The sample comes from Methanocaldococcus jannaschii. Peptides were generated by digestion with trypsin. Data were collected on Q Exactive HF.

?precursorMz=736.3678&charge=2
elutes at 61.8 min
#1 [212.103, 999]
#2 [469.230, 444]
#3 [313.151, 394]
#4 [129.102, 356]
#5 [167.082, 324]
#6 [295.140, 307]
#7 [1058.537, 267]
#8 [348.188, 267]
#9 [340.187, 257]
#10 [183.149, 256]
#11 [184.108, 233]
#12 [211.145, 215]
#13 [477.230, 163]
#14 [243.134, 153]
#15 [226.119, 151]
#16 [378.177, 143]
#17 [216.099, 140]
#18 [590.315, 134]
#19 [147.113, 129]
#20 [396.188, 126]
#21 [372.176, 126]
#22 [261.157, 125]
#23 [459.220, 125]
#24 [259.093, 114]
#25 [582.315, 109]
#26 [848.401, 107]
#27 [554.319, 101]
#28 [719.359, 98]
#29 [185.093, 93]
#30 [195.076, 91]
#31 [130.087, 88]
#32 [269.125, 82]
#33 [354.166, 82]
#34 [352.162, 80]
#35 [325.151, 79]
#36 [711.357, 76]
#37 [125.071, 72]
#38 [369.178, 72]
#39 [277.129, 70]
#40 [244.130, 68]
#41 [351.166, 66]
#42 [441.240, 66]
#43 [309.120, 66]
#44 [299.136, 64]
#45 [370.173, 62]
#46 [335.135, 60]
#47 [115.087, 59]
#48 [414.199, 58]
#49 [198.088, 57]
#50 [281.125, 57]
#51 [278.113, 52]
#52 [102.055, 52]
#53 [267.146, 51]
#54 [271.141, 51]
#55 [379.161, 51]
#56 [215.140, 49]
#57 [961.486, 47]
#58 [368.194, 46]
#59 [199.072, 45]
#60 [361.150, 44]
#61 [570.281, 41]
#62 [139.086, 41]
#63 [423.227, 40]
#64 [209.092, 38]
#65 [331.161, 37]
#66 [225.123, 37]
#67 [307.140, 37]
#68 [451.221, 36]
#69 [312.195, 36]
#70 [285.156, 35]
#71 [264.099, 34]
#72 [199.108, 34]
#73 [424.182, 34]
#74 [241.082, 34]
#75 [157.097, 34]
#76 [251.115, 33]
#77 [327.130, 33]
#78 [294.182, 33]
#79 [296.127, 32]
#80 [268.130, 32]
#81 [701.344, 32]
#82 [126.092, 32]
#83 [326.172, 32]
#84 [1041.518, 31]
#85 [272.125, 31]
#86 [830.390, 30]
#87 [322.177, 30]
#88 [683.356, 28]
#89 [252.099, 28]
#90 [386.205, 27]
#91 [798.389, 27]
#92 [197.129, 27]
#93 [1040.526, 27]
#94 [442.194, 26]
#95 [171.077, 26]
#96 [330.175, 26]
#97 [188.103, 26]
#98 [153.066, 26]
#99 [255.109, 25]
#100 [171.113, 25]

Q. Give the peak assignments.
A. imm(E) at 102.055 | y_1-H2O at 129.102 | y_1-NH3 at 130.087 | y_1 at 147.113 | internal TP-CO at 171.113 | internal PL-CO at 183.149 | a_2 at 184.108 | internal NT-CO at 188.103 | b_2-NH3 at 195.076 | internal NT-H2O at 198.088 | internal TP at 199.108 | internal PL at 211.145 | b_2 at 212.103 | internal LE-CO at 215.140 | internal NT at 216.099 | internal LE-H2O at 225.123 | internal EE-H2O at 241.082 | internal LE at 243.134 | y_2-NH3 at 244.130 | internal EE at 259.093 | y_2 at 261.157 | a_3 at 285.156 | internal TPL-H2O at 294.182 | b_3-H2O at 295.140 | b_3-NH3 at 296.127 | internal TPL at 312.195 | b_3 at 313.151 | internal PLE-H2O at 322.177 | y_3-H2O at 330.175 | y_3-NH3 at 331.161 | internal PLE at 340.187 | y_3 at 348.188 | internal LEE-H2O at 354.166 | internal LEE at 372.176 | a_4 at 386.205 | b_4-H2O at 396.188 | b_4 at 414.199 | y_4-H2O at 459.220 | internal PLEE at 469.230 | y_4 at 477.230 | internal PLEEI at 582.315 | y_5 at 590.315 | y_6-H2O at 701.344 | internal PLEEIE at 711.357 | y_6 at 719.359 | y_7-H2O at 830.390 | y_7 at 848.401 | y_8 at 961.486 | y_9-H2O at 1040.526 | y_9-NH3 at 1041.518 | y_9 at 1058.537

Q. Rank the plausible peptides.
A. {"PNTTPLEEIESNK": 0.99}

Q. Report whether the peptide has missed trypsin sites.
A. Missed cleavages: none.